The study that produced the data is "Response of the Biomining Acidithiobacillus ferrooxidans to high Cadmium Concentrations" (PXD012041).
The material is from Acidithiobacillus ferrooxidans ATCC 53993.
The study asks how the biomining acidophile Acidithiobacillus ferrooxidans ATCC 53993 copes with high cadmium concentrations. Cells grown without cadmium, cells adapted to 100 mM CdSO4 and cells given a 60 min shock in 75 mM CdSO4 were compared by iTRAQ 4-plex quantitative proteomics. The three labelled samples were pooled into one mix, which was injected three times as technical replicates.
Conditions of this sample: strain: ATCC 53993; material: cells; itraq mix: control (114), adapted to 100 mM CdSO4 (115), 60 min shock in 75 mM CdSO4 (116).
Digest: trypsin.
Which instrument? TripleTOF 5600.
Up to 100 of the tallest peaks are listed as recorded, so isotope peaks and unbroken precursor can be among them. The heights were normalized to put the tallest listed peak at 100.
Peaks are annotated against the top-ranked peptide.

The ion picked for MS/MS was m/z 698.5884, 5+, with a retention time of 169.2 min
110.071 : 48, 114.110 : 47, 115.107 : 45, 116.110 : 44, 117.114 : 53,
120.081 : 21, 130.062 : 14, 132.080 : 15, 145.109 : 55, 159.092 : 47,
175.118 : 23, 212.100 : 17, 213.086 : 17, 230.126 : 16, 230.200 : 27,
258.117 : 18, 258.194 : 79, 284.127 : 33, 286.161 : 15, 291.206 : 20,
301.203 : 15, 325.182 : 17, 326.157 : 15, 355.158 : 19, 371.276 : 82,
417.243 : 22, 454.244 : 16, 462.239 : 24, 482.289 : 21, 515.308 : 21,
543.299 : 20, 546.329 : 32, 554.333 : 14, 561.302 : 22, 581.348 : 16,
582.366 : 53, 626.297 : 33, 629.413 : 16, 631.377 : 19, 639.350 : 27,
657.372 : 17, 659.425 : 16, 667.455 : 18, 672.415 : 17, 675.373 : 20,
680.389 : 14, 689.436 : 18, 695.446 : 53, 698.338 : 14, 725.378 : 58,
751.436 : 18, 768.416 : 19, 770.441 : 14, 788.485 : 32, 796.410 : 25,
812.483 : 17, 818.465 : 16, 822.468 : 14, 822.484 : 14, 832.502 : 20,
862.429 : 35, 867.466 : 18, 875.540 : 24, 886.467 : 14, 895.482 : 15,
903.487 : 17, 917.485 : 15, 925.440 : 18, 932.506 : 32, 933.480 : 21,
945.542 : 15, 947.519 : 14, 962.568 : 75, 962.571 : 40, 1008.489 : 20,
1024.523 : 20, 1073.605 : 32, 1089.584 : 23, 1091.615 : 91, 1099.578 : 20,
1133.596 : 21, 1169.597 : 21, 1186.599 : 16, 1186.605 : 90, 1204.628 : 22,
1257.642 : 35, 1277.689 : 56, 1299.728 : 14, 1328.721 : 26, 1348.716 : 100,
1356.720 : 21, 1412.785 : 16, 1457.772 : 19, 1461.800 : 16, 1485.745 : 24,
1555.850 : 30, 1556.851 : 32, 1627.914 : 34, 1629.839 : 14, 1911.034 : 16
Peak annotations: 175.118 (y1 +R), 417.243 (y3 +LE), 689.436 (y4 +K(itraq4)), 875.540 (y6 +SV), 962.571 (y7 +S), 1091.615 (y8 +E), 1277.689 (y9 +W), 639.350 (y9++), 1348.716 (y10 +A), 1461.800 (y11 +I), 1024.523 (y17++), 886.467 (y22+++), 258.194 (b1 +(itraq4)-L), 371.276 (b2 +I), 582.366 (b4 +PN), 695.446 (b5 +L), 832.502 (b6 +H), 1556.851 (b12), 1627.914 (b13 +A), 543.299 (b13+++), 672.415 (y4-NH3), 945.542 (y7-NH3), 1073.605 (y8-H2O), 1099.578 (y19-H2O++), 770.441 (b12-NH3++), 230.200 (a1), 667.455 (a5), 355.158 (int PADA), 546.329 (int SSVK(itraq4)), 110.071 (imm(H)), 159.092 (imm(W)), 145.109 (cleaved tag), 114.110 (reporter), 115.107 (reporter), 116.110 (reporter), 117.114 (reporter)
Likeliest peptide: (itraq4)-LIPNLHVWRPADAVETAIAWESSVK(itraq4)LER
Conf.: high
Runners-up: n/a
Formula: C154[13C]6H254N42[15N]2O43 | Mass error: -3.6 ppm | From protein: Transketolase (tkt-2, B7JBD0) | Protein positions: 484-511 | Organism: Acidithiobacillus ferrooxidans